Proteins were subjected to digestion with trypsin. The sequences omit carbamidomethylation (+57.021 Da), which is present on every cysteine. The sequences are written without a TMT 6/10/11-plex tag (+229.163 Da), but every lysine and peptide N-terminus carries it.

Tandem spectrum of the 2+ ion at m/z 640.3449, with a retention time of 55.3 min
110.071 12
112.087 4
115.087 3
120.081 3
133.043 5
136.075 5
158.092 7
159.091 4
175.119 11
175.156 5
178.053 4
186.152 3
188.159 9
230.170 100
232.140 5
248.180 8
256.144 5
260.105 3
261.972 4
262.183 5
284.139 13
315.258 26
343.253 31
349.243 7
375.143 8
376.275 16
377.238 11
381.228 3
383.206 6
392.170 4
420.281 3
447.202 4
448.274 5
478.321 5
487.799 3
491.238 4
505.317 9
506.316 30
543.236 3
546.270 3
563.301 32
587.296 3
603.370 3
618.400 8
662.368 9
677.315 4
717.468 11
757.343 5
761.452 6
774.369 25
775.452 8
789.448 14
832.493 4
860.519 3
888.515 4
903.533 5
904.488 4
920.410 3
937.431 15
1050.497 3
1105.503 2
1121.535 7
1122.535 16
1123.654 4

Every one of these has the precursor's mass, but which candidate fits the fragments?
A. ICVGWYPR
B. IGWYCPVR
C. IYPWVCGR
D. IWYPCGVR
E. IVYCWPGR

Choice C (IYPWVCGR).

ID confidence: 99%
Peak labels: [(112.09, "imm R-NH3"), (133.04, "imm C(cam)"), (136.08, "imm Y"), (158.09, "y1-NH3"), (159.09, "imm W"), (175.12, "y1"), (230.17, "whole tag"), (232.14, "y2"), (315.26, "a1"), (343.25, "b1"), (375.14, "y3-NH3"), (383.21, "internal PWV"), (392.17, "y3"), (447.20, "internal YPW"), (478.32, "a2"), (491.24, "y4"), (506.32, "b2"), (543.24, "internal PWVC"), (546.27, "internal YPWV"), (603.37, "b3"), (677.32, "y5"), (757.34, "y6-NH3"), (761.45, "a4"), (774.37, "y6"), (789.45, "b4"), (860.52, "a5"), (888.52, "b5"), (920.41, "y7-NH3"), (937.43, "y7")]